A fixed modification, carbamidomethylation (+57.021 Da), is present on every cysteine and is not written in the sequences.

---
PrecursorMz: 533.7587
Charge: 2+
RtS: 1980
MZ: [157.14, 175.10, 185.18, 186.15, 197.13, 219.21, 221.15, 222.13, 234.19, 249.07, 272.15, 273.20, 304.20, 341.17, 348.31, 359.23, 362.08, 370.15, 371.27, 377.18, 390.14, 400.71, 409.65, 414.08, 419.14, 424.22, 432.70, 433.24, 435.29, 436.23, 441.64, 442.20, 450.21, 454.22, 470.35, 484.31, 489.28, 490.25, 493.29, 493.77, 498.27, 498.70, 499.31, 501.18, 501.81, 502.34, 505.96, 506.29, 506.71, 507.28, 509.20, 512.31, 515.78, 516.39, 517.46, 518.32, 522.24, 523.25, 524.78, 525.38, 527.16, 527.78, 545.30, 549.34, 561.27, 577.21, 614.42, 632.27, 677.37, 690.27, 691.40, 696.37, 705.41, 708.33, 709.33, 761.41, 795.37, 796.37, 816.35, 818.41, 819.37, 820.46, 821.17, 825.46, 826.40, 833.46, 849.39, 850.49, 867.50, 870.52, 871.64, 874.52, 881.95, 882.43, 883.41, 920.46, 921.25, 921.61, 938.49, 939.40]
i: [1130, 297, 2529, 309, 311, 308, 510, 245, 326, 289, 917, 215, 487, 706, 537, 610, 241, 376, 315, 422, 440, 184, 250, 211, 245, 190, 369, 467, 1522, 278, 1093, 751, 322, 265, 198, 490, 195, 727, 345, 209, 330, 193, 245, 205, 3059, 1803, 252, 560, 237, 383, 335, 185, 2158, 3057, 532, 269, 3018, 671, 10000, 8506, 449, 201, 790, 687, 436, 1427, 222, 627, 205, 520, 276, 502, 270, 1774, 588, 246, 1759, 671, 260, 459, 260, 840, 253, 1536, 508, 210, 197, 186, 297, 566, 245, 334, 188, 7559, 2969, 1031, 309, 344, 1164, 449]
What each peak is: 524.78 parent-H2O(2+) | 577.21 y5 | 157.14 y1-H2O | 490.25 b4 | 359.23 b3-H2O | 506.29 y4 | 690.27 y6 | 221.15 a2 | 304.20 y2 | 818.41 y7 | 561.27 b5 | 377.18 b3 | 175.10 y1 | 249.07 b2 | 691.40 y6 iso1 | 819.37 y7 iso1 | 419.14 y3
Leading candidate: FTQIASDER
Confidence in the match: 99%
Mods: none | Theoretical neutral mass: 1065.5091 Da | Error: -5.8 ppm | Matched intensity: 21% | From protein: NADPH:adrenodoxin oxidoreductase, mitochondrial (AB1Y20_017249, A0AB34JMJ3) | Location: 71-79 | Taxon: Prymnesium parvum | Precursor neutral mass: 1065.503 Da | Order not shown by the fragments: F1-T2

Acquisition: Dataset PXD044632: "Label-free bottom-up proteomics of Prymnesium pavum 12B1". organism=Prymnesium parvum. The sample: strain: 12B1; material: lyophilized cell pellet; extract: tryptic peptides (urea/SDS lysate). Proteins were proteolysed with trypsin. Spectra were recorded on Orbitrap Fusion using CID fragmentation. Fragment tolerance: 0.5 m/z.